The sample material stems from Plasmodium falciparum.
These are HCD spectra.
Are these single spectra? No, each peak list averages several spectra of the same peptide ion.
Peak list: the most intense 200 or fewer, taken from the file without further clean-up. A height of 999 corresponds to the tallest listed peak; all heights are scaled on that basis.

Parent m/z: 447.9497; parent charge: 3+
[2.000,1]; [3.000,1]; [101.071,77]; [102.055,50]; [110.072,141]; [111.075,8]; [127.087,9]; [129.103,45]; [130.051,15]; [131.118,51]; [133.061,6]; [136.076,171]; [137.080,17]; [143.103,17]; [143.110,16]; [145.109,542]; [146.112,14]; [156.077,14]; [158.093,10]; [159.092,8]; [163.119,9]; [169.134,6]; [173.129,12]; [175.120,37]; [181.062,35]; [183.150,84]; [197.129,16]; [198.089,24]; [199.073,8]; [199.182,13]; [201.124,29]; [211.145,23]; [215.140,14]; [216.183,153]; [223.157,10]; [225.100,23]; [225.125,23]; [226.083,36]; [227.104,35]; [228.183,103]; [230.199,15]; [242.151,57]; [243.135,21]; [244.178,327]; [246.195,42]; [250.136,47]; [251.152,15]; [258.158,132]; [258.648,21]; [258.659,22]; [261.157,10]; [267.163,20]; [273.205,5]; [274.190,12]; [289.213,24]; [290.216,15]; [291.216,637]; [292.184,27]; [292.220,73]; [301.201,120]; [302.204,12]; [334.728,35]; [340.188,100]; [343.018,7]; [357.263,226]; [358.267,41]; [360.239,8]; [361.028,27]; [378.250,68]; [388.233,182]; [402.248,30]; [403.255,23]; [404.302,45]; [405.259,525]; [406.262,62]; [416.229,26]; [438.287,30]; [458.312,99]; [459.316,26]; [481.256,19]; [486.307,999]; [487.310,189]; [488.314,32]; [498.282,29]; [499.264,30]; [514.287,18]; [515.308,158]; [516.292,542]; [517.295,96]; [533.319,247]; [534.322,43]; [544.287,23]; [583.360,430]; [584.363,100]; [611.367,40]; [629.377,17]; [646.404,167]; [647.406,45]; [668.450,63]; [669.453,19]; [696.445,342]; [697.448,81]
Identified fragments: 291.216 y1, 405.259 y2, 533.319 y3, 267.163 y3²⁺, 646.404 y4, 244.178 b1, 357.263 b2, 486.307 b3, 583.360 b4, 696.445 b5, 273.205 y1-H2O, 274.190 y1-NH3, 388.233 y2-NH3, 515.308 y3-H2O, 516.292 y3-NH3, 258.648 y3-NH3²⁺, 629.377 y4-NH3, 216.183 a1, 458.312 a3, 668.450 a5, 183.150 internal-PI-CO, 211.145 internal-PI, 215.140 internal-LE-CO, 225.125 internal-LE-H2O, 227.104 internal-EP, 242.151 internal-IQ, 243.135 internal-LE, 340.188 internal-LEP, 101.071 immonium Q, 102.055 immonium E, 145.109 intact tag, 146.112 intact tag isotope, 292.220 y1 isotope, 358.267 b2 isotope, 406.262 y2 isotope, 459.316 a3 isotope, 487.310 b3 isotope, 488.314 b3 2nd isotope, 517.295 y3-NH3 isotope, 534.322 y3 isotope, 584.363 b4 isotope, 647.406 y4 isotope, 669.453 a5 isotope, 697.448 b5 isotope
Sequence: (+144.10)-VLEPIIQNK(+144.10)
Confidence: very strong, 99%
Modified residues: an iTRAQ 4-plex tag on the N-terminus and an iTRAQ 4-plex tag on K9
Chemical formula: C56[13C]6H108N14[15N]2O16
Share of listed intensity explained: 79%
Bonds covered: 8 of 8
Order taken from the database: none